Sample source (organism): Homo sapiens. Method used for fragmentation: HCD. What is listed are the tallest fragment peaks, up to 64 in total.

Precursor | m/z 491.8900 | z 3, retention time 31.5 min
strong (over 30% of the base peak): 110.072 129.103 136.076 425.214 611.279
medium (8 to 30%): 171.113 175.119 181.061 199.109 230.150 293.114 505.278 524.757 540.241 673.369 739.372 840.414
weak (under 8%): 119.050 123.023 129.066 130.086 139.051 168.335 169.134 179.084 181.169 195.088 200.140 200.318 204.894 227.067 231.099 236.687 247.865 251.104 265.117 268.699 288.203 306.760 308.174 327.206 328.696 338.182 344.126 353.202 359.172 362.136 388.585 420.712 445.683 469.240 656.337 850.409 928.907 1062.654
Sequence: EDYEPTKADSYR - confident, 99%
Mods: none
Elemental formula: C63H92N16O25
Calculated mass: 1472.6420 Da
Mass error: +4.2 ppm
Ion assignments: Imm-Y 136.076 | int PT-CO 171.113 | y1 175.119 | int PT 199.109 | int KA 200.140 | b2-H2O 227.067 | int TK 230.150 | int SY 251.104 | int YE-CO 265.117 | int YE 293.114 | y2 338.182 | y7++ 420.712 | y3 425.214 | y8++ 469.240 | y9-H2O++ 524.757 | y4 540.241 | y5 611.279 | y6 739.372 | y7 840.414